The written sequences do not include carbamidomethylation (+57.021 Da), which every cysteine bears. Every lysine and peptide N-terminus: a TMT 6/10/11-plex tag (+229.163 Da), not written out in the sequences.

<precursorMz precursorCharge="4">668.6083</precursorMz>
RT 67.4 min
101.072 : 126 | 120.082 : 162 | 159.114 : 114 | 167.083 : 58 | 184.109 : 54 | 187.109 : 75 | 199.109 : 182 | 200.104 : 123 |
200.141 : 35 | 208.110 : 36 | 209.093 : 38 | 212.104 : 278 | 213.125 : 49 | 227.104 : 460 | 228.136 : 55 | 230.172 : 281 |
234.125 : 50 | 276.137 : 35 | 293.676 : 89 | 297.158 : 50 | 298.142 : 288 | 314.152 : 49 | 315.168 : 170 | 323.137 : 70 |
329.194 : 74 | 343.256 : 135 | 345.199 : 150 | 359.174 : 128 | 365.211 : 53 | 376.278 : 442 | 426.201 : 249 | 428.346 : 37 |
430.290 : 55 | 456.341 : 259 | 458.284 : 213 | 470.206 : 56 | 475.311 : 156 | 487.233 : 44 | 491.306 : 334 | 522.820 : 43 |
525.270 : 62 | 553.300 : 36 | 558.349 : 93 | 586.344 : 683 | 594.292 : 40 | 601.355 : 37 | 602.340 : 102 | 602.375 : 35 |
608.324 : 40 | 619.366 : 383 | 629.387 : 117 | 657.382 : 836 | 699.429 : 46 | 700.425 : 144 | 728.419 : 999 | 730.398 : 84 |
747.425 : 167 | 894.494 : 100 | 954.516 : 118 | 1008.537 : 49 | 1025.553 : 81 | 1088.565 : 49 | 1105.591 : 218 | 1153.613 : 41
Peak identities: 101.072 immonium Q | 120.082 immonium F | 159.114 internal VS-CO | 184.109 internal PN-CO | 187.109 internal VS | 199.109 internal PE-CO | 200.104 internal QA | 200.141 internal QV-CO | 209.093 internal PE-H2O | 212.104 internal PN | 227.104 internal PE | 228.136 internal QV | 230.172 cleaved tag | 276.137 internal FQ | 297.158 internal QVS-H2O | 298.142 internal APE | 315.168 internal QVS | 345.199 b1 | 359.174 internal PNF | 365.211 y4-H2O++ | 376.278 y1 | 426.201 internal PEAQ | 430.290 a2 | 458.284 b2 | 487.233 internal QPNF | 491.306 y2 | 525.270 internal PEAQV | 553.300 y7++ | 558.349 a3 | 586.344 b3 | 601.355 y3-H2O | 602.340 y3-NH3 | 608.324 y8-H2O++ | 619.366 y3 | 629.387 a4 | 657.382 b4 | 700.425 a5 | 728.419 b5 | 730.398 y4-NH3 | 747.425 y4 | 894.494 y5 | 954.516 b7 | 1008.537 y6 | 1025.553 b8 | 1088.565 y7-NH3 | 1105.591 y7 | 1153.613 b9
Peptide candidates: {"DLQAAPEAQVSVQPNFQQDK": "99%"}
Calculated mass: 2670.4019 Da
Error: +0.8 ppm
Explained intensity: 87%
Backbone bonds with an ion: 15 of 19
Protein's organism: Homo sapiens
Measured neutral mass: 2670.404 Da
Specificity: one end was not made by the enzyme
Residues whose order the peaks leave open: P6-E7, V10-Q13

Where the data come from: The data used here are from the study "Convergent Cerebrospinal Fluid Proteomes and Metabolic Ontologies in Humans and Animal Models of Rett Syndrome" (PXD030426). Species in the dataset: Homo sapiens and Rattus norvegicus. Protein cleavage by trypsin. The instrument was Orbitrap Fusion Lumos, and the fragmentation method was HCD.